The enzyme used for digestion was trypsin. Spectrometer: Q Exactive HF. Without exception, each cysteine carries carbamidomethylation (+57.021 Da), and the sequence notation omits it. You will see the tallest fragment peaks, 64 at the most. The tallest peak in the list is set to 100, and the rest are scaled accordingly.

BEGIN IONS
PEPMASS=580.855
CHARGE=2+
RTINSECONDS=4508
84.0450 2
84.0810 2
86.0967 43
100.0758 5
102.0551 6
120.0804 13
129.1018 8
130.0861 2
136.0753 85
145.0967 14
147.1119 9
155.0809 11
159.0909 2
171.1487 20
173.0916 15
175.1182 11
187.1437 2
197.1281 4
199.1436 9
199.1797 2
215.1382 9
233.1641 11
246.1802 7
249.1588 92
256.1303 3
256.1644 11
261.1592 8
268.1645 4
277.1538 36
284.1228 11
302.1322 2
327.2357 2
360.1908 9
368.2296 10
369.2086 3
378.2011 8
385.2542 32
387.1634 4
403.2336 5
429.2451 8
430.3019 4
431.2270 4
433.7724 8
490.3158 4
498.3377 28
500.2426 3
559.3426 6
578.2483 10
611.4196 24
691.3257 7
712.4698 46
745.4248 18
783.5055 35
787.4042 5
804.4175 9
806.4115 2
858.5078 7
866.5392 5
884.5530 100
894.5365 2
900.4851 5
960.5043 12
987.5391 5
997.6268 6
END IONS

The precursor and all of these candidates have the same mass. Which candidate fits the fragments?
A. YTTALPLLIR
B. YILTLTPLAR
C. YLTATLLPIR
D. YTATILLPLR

Select C (YLTATLLPIR). Counting the matched b and y ions gives 3 for A, 4 for B, 9 for C and 5 for D.

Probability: 99%
Assigned peaks:
  175.1182 y_1
  385.2542 y_3
  498.3377 y_4
  611.4196 y_5
  712.4698 y_6
  783.5055 y_7
  884.5530 y_8
  277.1538 b_2
  378.2011 b_3
  368.2296 y_3-NH3
  866.5392 y_8-H2O
  433.7724 y_8-H2O++
  490.3158 y_9-H2O++
  360.1908 b_3-H2O
  431.2270 b_4-H2O
  249.1588 a_2
  145.0967 internal TA-CO
  155.0809 internal TA-H2O
  173.0916 internal TA
  187.1437 internal LT-CO
  197.1281 internal LT-H2O
  215.1382 internal LT
  86.0967 immonium L/I
  136.0753 immonium Y